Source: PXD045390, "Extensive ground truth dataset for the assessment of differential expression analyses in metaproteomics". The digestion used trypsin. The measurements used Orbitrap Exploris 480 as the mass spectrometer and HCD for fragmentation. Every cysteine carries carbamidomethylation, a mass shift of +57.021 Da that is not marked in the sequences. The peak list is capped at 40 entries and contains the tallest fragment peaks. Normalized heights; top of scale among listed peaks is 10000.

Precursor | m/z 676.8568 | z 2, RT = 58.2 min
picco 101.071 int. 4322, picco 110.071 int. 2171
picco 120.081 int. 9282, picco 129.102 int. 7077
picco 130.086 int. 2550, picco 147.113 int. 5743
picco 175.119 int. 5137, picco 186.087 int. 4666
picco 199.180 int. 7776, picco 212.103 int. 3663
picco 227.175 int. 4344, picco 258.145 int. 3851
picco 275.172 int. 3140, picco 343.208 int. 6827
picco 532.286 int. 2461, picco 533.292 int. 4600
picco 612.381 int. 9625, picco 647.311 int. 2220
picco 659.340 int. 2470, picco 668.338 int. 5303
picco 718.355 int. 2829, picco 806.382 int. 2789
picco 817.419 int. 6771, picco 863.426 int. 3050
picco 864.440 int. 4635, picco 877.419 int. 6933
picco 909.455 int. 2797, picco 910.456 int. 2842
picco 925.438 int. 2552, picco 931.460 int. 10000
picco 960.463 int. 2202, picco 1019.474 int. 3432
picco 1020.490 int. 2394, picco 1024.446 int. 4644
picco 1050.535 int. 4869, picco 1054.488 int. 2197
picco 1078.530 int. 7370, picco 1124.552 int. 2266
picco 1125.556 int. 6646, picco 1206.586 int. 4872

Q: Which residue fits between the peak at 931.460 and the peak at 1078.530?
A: Between the peaks lies a gap of 147.070, matching phenylalanine (F), for which the residue mass is 147.068.

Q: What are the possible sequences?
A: FDRVEAVNFQK
Estimated confidence: fairly high, 90%
Other contenders: none close

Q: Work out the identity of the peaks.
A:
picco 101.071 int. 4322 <immonium Q>, picco 110.071 int. 2171 <unknown>
picco 120.081 int. 9282 <immonium F>, picco 129.102 int. 7077 <y1-H2O>
picco 130.086 int. 2550 <y1-NH3>, picco 147.113 int. 5743 <y1>
picco 175.119 int. 5137 <unknown>, picco 186.087 int. 4666 <unknown>
picco 199.180 int. 7776 <unknown>, picco 212.103 int. 3663 <unknown>
picco 227.175 int. 4344 <unknown>, picco 258.145 int. 3851 <y2-NH3>
picco 275.172 int. 3140 <y2>, picco 343.208 int. 6827 <unknown>
picco 532.286 int. 2461 <unknown>, picco 533.292 int. 4600 <unknown>
picco 612.381 int. 9625 <unknown>, picco 647.311 int. 2220 <b5>
picco 659.340 int. 2470 <unknown>, picco 668.338 int. 5303 <p-NH3++>
picco 718.355 int. 2829 <b6>, picco 806.382 int. 2789 <unknown>
picco 817.419 int. 6771 <b7>, picco 863.426 int. 3050 <unknown>
picco 864.440 int. 4635 <unknown>, picco 877.419 int. 6933 <unknown>
picco 909.455 int. 2797 <unknown>, picco 910.456 int. 2842 <unknown>
picco 925.438 int. 2552 <unknown>, picco 931.460 int. 10000 <b8>
picco 960.463 int. 2202 <unknown>, picco 1019.474 int. 3432 <unknown>
picco 1020.490 int. 2394 <unknown>, picco 1024.446 int. 4644 <unknown>
picco 1050.535 int. 4869 <a9>, picco 1054.488 int. 2197 <unknown>
picco 1078.530 int. 7370 <b9>, picco 1124.552 int. 2266 <unknown>
picco 1125.556 int. 6646 <unknown>, picco 1206.586 int. 4872 <b10>

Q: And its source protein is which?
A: Conserved hypothetical exported protein (RL2651, Q1MFY4, Rhizobium johnstonii), residues 177 to 187 (not unique: other genes encoding it, 14).

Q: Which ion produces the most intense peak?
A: It is b8 at m/z 931.460: the first 8 residues (FDRVEAVN), charge 1+.